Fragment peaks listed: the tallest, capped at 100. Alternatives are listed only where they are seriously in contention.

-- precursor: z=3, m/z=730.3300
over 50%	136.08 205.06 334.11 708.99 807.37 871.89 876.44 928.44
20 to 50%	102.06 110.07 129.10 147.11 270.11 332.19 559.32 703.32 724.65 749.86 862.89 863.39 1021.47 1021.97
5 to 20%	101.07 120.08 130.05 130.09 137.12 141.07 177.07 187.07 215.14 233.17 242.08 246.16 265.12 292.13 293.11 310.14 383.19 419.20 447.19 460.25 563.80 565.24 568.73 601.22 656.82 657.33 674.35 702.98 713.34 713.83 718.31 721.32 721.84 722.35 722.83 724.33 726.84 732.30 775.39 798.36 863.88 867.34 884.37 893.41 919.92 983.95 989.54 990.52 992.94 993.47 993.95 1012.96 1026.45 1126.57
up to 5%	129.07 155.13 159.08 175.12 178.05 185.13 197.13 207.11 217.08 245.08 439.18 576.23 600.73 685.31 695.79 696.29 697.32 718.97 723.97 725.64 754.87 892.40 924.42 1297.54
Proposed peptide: M[+15.9949]GEIEDGEADHITTDVQGQK (confident, 99%)
PTMs: oxidation on M1
Calculated mass: 2187.9590 Da
Explained intensity: 72%
Backbone bonds with an ion: 16 of 19
Source protein: Inositol polyphosphate 4-phosphatase type II (INPP4B, O15327)
Location: 186-205
Fragment assignments: 101.07 immonium Q, 102.06 immonium E, 110.07 immonium H, 129.10 y1-H2O, 130.09 y1-NH3, 141.07 b2-CH4SO, 147.11 y1, 159.08 internal GE-CO, 177.07 a2, 187.07 internal GE, 197.13 internal IT-H2O, 205.06 b2, 215.14 internal IT, 217.08 internal TD, 245.08 internal ED, 270.11 b3-CH4SO, 332.19 y3, 334.11 b3, 383.19 b4-CH4SO, 419.20 a4, 447.19 b4, 460.25 y4, 559.32 y5, 563.80 y10²⁺, 576.23 b5, 600.73 b11²⁺, 656.82 y12²⁺, 674.35 y6, 708.99 precursor-CH4SO³⁺, 724.33 precursor-H2O³⁺, 724.65 precursor-NH3³⁺, 749.86 y14²⁺, 775.39 y7, 798.36 y15-H2O²⁺, 807.37 y15²⁺, 862.89 y16-H2O²⁺, 863.39 y16-NH3²⁺, 871.89 y16²⁺, 876.44 y8, 884.37 b9-CH4SO, 919.92 y17-NH3²⁺, 928.44 y17²⁺, 983.95 y18-H2O²⁺, 989.54 y9, 992.94 y18²⁺, 1012.96 y19-NH3²⁺, 1021.47 y19²⁺, 1021.97 y19²⁺ 13C, 1126.57 y10

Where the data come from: The sample was prepared from Homo sapiens. The peptides come from proteins digested with trypsin. The fragments were produced by HCD.